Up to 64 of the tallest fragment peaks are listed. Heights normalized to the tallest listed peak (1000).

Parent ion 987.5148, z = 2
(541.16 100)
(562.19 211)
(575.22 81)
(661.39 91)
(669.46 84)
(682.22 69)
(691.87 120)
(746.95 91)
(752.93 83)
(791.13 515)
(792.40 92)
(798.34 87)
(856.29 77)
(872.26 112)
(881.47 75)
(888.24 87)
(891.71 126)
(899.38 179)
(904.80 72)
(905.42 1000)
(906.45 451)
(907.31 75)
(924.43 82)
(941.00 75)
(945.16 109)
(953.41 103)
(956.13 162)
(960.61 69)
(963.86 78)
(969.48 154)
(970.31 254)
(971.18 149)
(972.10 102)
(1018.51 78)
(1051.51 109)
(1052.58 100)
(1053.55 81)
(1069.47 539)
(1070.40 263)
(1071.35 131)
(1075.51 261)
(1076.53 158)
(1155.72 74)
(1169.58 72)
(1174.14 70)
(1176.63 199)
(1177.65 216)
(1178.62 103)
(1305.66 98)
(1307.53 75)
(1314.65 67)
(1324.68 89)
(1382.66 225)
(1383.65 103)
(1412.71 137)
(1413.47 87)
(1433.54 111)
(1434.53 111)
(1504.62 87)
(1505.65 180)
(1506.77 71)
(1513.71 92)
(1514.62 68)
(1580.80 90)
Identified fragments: 541.16 b6, 562.19 y5, 661.39 y6, 752.93 y14^2, 798.34 b8, 881.47 b9-H2O, 899.38 b9, 905.42 y8, 906.45 y8 isotope, 1018.51 y9, 1051.51 b11-H2O, 1069.47 b11, 1070.40 b11 isotope, 1075.51 y10, 1076.53 y10 isotope, 1176.63 y11, 1305.66 y12, 1412.71 b14, 1433.54 y13, 1434.53 y13 isotope, 1504.62 y14, 1513.71 b15, 1514.62 b15 isotope
ID: VAEAVAQETGLPFVTAENK (confidence 99%)
Modified residues: none
Molecular formula: C87H140N22O30
Monoisotopic mass: 1973.0106 Da
Precursor error: +2.3 ppm
Intensity explained: 49%
Bond coverage: 10 of 18
Protein's organism: Ceratopteris richardii
Stretches of unproven order: V1-V5, P12-F13, A16-K19

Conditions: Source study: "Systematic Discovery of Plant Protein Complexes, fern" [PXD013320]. The sample was sourced from Ceratopteris richardii. Sample details: run type: fraction series; material: frond extract; extract: native extract, size exclusion chromatography. Peptides were generated by digestion with trypsin. Note that the instrument was Orbitrap Fusion. Fragment tolerance: 0.5 m/z.